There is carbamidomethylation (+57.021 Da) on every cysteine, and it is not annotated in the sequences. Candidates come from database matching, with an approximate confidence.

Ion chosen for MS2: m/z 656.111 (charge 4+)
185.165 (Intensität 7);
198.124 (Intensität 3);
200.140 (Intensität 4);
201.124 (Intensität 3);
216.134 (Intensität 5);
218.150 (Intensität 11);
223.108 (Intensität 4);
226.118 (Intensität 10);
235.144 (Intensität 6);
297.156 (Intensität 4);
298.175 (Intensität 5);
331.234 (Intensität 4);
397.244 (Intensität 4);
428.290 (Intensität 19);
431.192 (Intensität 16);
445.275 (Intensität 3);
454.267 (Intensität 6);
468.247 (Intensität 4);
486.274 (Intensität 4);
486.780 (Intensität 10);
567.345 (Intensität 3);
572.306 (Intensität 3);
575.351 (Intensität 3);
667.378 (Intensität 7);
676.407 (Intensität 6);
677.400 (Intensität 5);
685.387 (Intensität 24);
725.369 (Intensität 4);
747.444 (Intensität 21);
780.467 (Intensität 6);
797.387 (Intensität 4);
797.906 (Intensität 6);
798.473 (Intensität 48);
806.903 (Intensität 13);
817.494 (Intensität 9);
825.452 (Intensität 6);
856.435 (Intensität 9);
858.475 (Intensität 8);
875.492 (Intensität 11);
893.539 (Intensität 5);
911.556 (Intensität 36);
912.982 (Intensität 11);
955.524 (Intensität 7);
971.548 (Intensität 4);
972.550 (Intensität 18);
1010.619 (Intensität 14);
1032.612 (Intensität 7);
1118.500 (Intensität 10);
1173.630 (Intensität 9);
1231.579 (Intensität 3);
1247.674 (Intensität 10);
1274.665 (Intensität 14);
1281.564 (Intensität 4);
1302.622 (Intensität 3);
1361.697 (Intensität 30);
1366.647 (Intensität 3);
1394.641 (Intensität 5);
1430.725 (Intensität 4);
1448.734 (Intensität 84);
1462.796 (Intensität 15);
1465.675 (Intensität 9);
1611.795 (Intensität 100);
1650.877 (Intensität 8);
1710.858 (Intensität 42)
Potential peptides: {"AKDLGSLLLVYSSTSDREGLANLAK": 0.99}
Molecular formula: C114H193N31O39
Calculated mass: 2620.4072 Da
Bonds covered: 14 of 24
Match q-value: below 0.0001
Neutral mass: 2620.415 Da
Residues the ladder does not order: A1-K2, D3-S6, S15-D16, R17-A21, A24-K25
Fragment matches:
185.165 (Intensität 7) unknown;
198.124 (Intensität 3) unknown;
200.140 (Intensität 4) b2;
201.124 (Intensität 3) y2-NH3;
216.134 (Intensität 5) unknown;
218.150 (Intensität 11) y2;
223.108 (Intensität 4) unknown;
226.118 (Intensität 10) unknown;
235.144 (Intensität 6) unknown;
297.156 (Intensität 4) b3-H2O;
298.175 (Intensität 5) unknown;
331.234 (Intensität 4) y3;
397.244 (Intensität 4) unknown;
428.290 (Intensität 19) unknown;
431.192 (Intensität 16) unknown;
445.275 (Intensität 3) y4;
454.267 (Intensität 6) unknown;
468.247 (Intensität 4) b5-NH3;
486.274 (Intensität 4) unknown;
486.780 (Intensität 10) unknown;
567.345 (Intensität 3) unknown;
572.306 (Intensität 3) b6;
575.351 (Intensität 3) unknown;
667.378 (Intensität 7) b7-H2O;
676.407 (Intensität 6) unknown;
677.400 (Intensität 5) unknown;
685.387 (Intensität 24) b7;
725.369 (Intensität 4) unknown;
747.444 (Intensität 21) unknown;
780.467 (Intensität 6) b8-H2O;
797.387 (Intensität 4) y15-H2O++;
797.906 (Intensität 6) unknown;
798.473 (Intensität 48) b8;
806.903 (Intensität 13) unknown;
817.494 (Intensität 9) unknown;
825.452 (Intensität 6) unknown;
856.435 (Intensität 9) unknown;
858.475 (Intensität 8) unknown;
875.492 (Intensität 11) unknown;
893.539 (Intensität 5) b9-H2O;
911.556 (Intensität 36) b9;
912.982 (Intensität 11) unknown;
955.524 (Intensität 7) unknown;
971.548 (Intensität 4) y9;
972.550 (Intensität 18) unknown;
1010.619 (Intensität 14) b10;
1032.612 (Intensität 7) unknown;
1118.500 (Intensität 10) unknown;
1173.630 (Intensität 9) y11;
1231.579 (Intensität 3) unknown;
1247.674 (Intensität 10) unknown;
1274.665 (Intensität 14) y12;
1281.564 (Intensität 4) unknown;
1302.622 (Intensität 3) unknown;
1361.697 (Intensität 30) y13;
1366.647 (Intensität 3) unknown;
1394.641 (Intensität 5) unknown;
1430.725 (Intensität 4) y14-H2O;
1448.734 (Intensität 84) y14;
1462.796 (Intensität 15) unknown;
1465.675 (Intensität 9) unknown;
1611.795 (Intensität 100) y15;
1650.877 (Intensität 8) b16;
1710.858 (Intensität 42) y16
Another precursor seems to contribute: SKPIHKLDIPAFDWPQATFPALK [z=4] - b2 at 216.134 | y4 at 428.290 | y5 at 575.351 | y6 at 676.407 | y7 at 747.444 | y8 at 875.492 | y9 at 972.550 | b9 at 1032.612 | b13 at 1462.796

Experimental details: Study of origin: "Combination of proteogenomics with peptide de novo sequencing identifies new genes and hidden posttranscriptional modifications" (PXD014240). The material is from Sordaria macrospora. Experimental condition: strain: R19027 (wild type); genotype: wild type; genome: PRJNA391581; material: mycelium; time: 7 days; medium: BMM liquid medium; method: trypsin digestion, pH 8. The digesting enzyme was trypsin.